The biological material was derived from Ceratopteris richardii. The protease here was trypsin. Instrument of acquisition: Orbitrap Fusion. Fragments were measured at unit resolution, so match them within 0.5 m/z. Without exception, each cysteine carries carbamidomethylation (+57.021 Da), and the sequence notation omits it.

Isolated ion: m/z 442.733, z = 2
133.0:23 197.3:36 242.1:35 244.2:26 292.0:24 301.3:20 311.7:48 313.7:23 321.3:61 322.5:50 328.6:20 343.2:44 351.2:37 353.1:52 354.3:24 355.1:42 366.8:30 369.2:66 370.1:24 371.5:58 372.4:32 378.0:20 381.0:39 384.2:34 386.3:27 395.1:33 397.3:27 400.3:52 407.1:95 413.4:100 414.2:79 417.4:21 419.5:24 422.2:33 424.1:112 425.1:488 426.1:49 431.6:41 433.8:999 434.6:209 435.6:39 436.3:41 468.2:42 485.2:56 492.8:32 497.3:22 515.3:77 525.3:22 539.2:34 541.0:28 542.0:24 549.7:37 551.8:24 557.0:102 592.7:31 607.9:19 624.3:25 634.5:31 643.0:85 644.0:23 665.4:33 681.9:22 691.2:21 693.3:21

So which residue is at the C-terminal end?
It is arginine (R).

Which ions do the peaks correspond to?
343.2 y3 +PAR; 400.3 y4 +G; 515.3 y5 +D; 643.0 y6 +Q; 242.1 b2 +QI; 485.2 b4 +QD; 353.1 b3-NH3; 468.2 b4-NH3; 693.3 b7-NH3; 433.8 parent-H2O 2+; 644.0 y6 isotope

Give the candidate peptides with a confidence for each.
{"QIQDGPAR": 0.90}

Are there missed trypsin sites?
There are none.

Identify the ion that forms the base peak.
m/z 433.8 = parent-H2O 2+; the whole peptide after loss of water.